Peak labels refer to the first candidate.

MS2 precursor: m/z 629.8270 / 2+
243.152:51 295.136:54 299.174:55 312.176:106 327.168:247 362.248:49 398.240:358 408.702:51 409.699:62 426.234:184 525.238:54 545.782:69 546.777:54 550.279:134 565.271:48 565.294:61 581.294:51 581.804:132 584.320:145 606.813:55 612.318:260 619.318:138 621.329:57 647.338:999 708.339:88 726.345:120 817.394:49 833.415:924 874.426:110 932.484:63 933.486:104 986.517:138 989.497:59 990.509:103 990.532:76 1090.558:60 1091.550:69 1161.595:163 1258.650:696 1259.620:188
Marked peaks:
y2 +HR 312.176
y4 +TH 550.279
y5 +P 647.338
y6 +W 833.415
y7 +V 932.484
y8 +G 989.497
y9 +T 1090.558
y9²⁺ 545.782
y10 +A 1161.595
y10²⁺ 581.294
b4 327.168
b5 +V 426.234
b6 +W 612.318
y6-NH3²⁺ 408.702
a4 299.174
a5 398.240
a6 584.320
precursor 1258.650
Likeliest peptide: PATGVWPTHHR
P(correct): 99%
Calculated monoisotopic mass: 1257.6367 Da; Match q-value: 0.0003; Taxon: Caulobacter vibrioides; Termini: one end was not made by the enzyme; Residues the ladder does not order: T8-H9, H10-R11

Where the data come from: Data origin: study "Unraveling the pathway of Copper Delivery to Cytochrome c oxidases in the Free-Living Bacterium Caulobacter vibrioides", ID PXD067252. The material is from Caulobacter vibrioides NA1000. Conditions of this sample: strain: NA1000; material: whole cells. Proteins were proteolysed with trypsin. Acquisition was done on timsTOF Pro.